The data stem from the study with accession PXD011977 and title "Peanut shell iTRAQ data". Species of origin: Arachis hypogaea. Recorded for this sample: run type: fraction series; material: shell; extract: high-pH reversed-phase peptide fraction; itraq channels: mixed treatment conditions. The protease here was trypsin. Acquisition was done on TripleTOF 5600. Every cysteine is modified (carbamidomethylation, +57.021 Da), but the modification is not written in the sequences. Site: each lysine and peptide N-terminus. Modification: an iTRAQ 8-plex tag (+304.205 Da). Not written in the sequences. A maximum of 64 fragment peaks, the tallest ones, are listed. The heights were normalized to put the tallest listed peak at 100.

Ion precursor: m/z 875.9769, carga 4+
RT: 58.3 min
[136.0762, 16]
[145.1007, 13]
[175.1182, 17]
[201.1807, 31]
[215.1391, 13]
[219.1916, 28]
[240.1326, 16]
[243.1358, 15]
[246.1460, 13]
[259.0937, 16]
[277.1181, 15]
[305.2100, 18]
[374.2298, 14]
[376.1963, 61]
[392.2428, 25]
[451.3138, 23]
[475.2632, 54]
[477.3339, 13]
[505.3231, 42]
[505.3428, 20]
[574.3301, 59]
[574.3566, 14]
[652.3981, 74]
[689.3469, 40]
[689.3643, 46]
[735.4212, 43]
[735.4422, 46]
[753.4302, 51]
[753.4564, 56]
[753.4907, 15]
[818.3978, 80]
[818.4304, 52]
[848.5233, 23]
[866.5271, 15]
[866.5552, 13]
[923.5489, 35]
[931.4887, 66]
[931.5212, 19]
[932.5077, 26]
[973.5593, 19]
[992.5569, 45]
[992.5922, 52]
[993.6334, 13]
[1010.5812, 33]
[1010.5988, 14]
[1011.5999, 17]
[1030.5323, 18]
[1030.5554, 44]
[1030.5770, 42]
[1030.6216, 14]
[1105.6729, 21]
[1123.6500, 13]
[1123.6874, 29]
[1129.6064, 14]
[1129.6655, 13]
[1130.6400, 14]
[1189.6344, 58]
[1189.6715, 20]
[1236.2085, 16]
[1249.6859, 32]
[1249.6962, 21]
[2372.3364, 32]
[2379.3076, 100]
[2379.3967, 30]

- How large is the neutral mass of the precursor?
  3499.878 Da, from (m/z − 1.00728) × 4.

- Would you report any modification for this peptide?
  Nope.

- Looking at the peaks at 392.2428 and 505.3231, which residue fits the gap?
  The peaks are 113.0803 apart, matching leucine or isoleucine (L/I) with residue mass 113.0841.

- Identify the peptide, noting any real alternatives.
  SLFTIGSLPSNKLEFEVVLEDVVSNR (high, 99%)

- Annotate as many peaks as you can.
  175.1182 y1
215.1391 TI internal
243.1358 LE internal
277.1181 EF internal
305.2100 whole tag
376.1963 y3
392.2428 b1
475.2632 y4
477.3339 a2
505.3231 b2
574.3301 y5
652.3981 b3
689.3643 y6
735.4422 b4-H2O
753.4564 b4
818.3978 y7
848.5233 b5-H2O
866.5271 b5
923.5489 b6
931.4887 y8
973.5593 PSNKLE internal
992.5569 b7-H2O
1010.5812 b7
1030.5554 y9
1105.6729 b8-H2O
1123.6500 b8
1129.6064 y10
1189.6344 y18^2+
1236.2085 b17^2+
2372.3364 b16

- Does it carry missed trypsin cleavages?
  The enzyme failed to cut after K12, giving a count of 1.

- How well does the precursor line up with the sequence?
  Expected m/z 875.9920; deviation -17.2 ppm.

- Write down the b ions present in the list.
  b1, b2, b3, b4, b5, b6, b7, b8, b16 and b17.